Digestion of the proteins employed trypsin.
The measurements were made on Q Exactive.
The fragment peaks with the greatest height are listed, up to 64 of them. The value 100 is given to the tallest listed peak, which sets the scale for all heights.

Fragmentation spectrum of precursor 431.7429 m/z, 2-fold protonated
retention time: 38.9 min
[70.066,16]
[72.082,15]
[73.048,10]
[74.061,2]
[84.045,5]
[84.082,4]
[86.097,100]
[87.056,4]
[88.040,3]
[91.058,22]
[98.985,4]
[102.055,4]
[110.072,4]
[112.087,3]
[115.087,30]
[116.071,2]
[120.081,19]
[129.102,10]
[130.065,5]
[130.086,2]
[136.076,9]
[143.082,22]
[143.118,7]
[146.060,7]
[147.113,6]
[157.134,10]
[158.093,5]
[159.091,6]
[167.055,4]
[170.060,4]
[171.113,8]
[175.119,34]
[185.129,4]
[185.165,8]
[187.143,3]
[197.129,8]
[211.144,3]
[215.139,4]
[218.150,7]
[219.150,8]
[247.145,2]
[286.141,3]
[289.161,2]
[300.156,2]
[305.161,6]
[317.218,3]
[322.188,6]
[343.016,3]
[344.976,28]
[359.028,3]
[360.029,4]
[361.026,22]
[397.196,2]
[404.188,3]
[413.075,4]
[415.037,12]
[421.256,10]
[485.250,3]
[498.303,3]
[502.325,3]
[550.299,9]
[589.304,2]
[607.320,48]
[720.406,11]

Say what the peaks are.
* 175.119 = y1 +R
* 322.188 = y2 +F
* 421.256 = y3 +V
* 550.299 = y4 +E
* 607.320 = y5 +G
* 720.406 = y6 +L
* 143.082 = b2 +AA
* 158.093 = y1-NH3
* 305.161 = y2-NH3
* 589.304 = y5-H2O
* 115.087 = a2
* 143.118 = internal LG-CO
* 157.134 = internal AL-CO
* 171.113 = internal LG
* 185.129 = internal AL
* 219.150 = internal VF-CO
* 247.145 = internal VF
* 286.141 = internal GEV
* 300.156 = internal LGE
* 72.082 = Imm-V
* 84.045 = Imm-E-H2O
* 86.097 = Imm-L/I
* 102.055 = Imm-E
* 112.087 = Imm-R-NH3
* 120.081 = Imm-F

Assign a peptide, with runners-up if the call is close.
AALGEVFR
ID confidence: confident, 99%